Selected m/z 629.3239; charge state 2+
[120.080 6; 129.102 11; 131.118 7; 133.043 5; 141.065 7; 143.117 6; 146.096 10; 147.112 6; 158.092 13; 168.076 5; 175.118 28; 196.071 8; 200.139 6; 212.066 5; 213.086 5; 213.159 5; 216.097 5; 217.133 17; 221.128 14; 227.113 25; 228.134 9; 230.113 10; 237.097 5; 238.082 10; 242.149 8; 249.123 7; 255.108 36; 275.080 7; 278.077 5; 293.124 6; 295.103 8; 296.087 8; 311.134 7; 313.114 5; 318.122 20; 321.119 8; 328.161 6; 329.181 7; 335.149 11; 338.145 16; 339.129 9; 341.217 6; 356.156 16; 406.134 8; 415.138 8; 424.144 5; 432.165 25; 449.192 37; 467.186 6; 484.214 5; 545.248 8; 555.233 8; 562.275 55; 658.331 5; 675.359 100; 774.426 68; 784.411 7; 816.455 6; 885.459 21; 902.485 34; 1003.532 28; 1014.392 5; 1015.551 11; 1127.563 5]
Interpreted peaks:
y1: 175.118
y2: 335.149
y3: 449.192
y4: 562.275
y5: 675.359
y6: 774.426
y7: 902.485
y8: 1003.532
b1: 141.065
b2: 255.108
b3: 356.156
b4: 484.214
y1-NH3: 158.092
y2-NH3: 318.122
y3-NH3: 432.165
y4-NH3: 545.248
y5-NH3: 658.331
y7-NH3: 885.459
b2-H2O: 237.097
b2-NH3: 238.082
b3-H2O: 338.145
b3-NH3: 339.129
b4-NH3: 467.186
a2: 227.113
a3: 328.161
int QV-CO: 200.139
int VL: 213.159
int NT: 216.097
int QV: 228.134
int TQ: 230.113
int NC[Carbamidomethyl]: 275.080
int TQV: 329.181
int QVL: 341.217
C(cam) immonium: 133.043
Call: [Delta:H(2)C(2)]-NNTQVLINC[Carbamidomethyl]R (confidence 90%)
Calculated mass: 1256.6296 Da | Error: +2.9 ppm | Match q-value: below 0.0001 | Protein match: Small nuclear ribonucleoprotein Sm D2 (SNRPD2, P62316) | Stretches of unproven order: none

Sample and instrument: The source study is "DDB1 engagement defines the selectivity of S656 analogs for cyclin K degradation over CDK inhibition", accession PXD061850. The sample originates from Homo sapiens. Experimental condition: strain: OCI-AML5; material: cells. The proteins had been digested by trypsin. The instrument was Q Exactive HF, and the fragmentation method was HCD.